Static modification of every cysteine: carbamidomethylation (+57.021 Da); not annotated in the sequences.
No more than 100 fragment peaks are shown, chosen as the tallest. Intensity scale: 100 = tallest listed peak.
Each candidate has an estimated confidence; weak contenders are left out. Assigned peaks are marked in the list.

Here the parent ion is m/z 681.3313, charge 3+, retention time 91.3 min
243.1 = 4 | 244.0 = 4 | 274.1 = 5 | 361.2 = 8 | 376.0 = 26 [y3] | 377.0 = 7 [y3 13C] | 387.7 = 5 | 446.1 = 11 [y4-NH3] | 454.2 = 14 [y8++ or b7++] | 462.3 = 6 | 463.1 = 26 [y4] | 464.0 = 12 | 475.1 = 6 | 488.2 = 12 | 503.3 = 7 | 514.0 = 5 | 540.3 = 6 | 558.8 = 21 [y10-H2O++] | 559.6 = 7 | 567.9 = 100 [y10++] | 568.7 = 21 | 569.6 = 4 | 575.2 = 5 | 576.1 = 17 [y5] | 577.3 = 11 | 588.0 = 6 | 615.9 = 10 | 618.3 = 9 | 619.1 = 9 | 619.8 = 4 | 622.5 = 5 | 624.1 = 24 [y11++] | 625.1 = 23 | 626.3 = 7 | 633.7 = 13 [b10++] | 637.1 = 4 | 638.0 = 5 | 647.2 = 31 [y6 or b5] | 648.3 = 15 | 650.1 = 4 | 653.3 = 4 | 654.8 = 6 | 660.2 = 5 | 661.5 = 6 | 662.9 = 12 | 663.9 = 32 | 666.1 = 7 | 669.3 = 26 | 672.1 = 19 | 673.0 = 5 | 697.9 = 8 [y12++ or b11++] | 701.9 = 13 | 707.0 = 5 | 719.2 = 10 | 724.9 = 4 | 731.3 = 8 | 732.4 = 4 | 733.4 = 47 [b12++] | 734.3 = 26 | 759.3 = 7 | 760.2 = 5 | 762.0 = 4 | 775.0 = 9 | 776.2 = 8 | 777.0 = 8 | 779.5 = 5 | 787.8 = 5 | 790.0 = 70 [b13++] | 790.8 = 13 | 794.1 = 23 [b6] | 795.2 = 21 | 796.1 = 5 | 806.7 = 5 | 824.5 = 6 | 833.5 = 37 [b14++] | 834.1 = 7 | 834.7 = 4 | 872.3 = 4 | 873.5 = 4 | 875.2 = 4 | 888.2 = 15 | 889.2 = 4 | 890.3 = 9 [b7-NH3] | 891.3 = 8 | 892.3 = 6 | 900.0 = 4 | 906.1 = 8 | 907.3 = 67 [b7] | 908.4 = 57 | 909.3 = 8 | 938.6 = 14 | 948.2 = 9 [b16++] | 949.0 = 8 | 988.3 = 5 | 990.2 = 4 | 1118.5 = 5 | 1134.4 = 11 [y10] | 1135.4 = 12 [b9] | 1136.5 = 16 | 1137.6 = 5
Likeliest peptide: IEFEQFLPMMQAISN[Deamidated]NK isolated at M+1 [probable, 90%]
Modifications: deamidation on N15
Calculated monoisotopic mass: 2039.9696 Da
Matched intensity: 45%
Neutral mass: 2040.972 Da (M+1 peak)
Residues whose order the peaks leave open: I1-F6, P8-M9, Q11-A12, N15-N16

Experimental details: Proteins were cut into peptides with trypsin. The fragmentation method was CID. Low-resolution MS/MS; allow 0.5 m/z on fragment masses.